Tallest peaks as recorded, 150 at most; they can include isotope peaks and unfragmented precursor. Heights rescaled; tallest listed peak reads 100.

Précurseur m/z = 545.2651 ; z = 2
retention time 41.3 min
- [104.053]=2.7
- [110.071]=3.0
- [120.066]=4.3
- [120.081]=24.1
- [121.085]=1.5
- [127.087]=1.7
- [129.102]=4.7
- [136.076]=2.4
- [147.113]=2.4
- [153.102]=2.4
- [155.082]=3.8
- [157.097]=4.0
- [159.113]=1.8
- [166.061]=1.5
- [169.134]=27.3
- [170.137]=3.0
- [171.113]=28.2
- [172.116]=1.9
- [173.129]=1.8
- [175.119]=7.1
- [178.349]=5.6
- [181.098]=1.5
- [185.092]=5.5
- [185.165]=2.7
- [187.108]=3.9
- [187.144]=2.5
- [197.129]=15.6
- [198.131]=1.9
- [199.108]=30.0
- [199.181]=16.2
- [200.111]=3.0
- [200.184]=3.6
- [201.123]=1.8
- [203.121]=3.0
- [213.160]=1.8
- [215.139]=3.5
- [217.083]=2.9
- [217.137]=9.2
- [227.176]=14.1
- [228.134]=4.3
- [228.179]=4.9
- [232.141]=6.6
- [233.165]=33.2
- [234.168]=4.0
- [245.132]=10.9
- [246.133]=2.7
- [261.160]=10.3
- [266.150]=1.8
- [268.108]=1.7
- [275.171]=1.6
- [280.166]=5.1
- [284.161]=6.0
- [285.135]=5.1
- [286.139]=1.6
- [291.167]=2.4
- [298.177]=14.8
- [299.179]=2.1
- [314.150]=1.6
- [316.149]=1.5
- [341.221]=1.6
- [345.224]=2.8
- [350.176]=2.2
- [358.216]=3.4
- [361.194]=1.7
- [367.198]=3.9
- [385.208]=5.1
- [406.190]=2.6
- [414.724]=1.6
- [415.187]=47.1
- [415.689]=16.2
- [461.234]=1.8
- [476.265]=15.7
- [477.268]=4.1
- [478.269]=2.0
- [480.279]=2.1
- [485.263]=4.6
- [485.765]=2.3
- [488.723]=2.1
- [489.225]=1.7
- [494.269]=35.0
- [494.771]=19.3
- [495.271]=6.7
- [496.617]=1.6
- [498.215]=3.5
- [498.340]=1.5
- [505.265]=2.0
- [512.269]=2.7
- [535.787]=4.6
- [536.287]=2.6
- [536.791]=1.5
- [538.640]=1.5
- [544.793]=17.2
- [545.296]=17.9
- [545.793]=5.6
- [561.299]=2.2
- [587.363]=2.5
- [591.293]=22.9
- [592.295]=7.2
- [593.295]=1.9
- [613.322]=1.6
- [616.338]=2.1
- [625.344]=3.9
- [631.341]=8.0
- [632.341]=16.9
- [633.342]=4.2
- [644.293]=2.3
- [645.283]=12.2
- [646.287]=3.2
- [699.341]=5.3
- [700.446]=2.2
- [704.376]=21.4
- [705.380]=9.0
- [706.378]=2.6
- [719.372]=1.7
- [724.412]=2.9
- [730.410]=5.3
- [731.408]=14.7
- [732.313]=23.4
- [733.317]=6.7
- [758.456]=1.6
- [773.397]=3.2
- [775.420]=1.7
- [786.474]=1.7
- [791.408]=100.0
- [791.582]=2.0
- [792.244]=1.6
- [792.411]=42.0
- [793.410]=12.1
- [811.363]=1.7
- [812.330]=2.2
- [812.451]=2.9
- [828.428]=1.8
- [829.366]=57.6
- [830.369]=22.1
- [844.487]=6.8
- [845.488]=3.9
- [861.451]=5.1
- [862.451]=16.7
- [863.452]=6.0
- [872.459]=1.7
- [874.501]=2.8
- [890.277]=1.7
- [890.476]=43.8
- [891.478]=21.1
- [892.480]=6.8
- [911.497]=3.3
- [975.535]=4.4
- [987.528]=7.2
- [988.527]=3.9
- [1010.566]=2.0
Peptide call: IFPSFC(+57.02)YR, 0.99
Modified residues: carbamidomethylation on C6
Elemental formula: C52H72N12O12S
Calculated monoisotopic mass: 1088.5113 Da
Mass error: +4.0 ppm
Share of listed intensity explained: 24%
Backbone bonds with an ion: 6 of 7
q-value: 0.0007
From protein: Defensin-like protein 193 (ATTI2, O22866)
Residues: 49-56
Taxon: Arabidopsis thaliana
Neutral mass: 1088.516 Da
Order not fixed by the main ion series: C6-Y7
Peak labels: 120.08 immonium F, 121.09 immonium F+i, 136.08 immonium Y, 175.12 y1, 233.17 a2, 234.17 a2+i, 261.16 b2, 358.22 b3, 415.19 y6²⁺, 415.69 y6²⁺+i, 488.72 y7²⁺, 489.23 y7²⁺+i, 498.22 y3, 645.28 y4, 646.29 y4+i, 732.31 y5, 733.32 y5+i, 811.36 y6-H2O, 829.37 y6, 830.37 y6+i
Probably mixed in: TPVSLDMLGR, charge 2, m/z 544.79; its peaks: 199.11 b2, 232.14 y2, 298.18 b3, 345.22 y3, 385.21 b4, 476.27 y4, 591.29 y5, 613.32 b6, 704.38 y6, 791.41 y7, 890.48 y8, 987.53 y9

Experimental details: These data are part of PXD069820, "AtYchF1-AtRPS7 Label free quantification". The biological material was derived from Arabidopsis thaliana. Conditions of this sample: material: whole seedlings; time: 11 days old. Cleavage enzyme: trypsin. Instrument and fragmentation method: Orbitrap Fusion Lumos, HCD.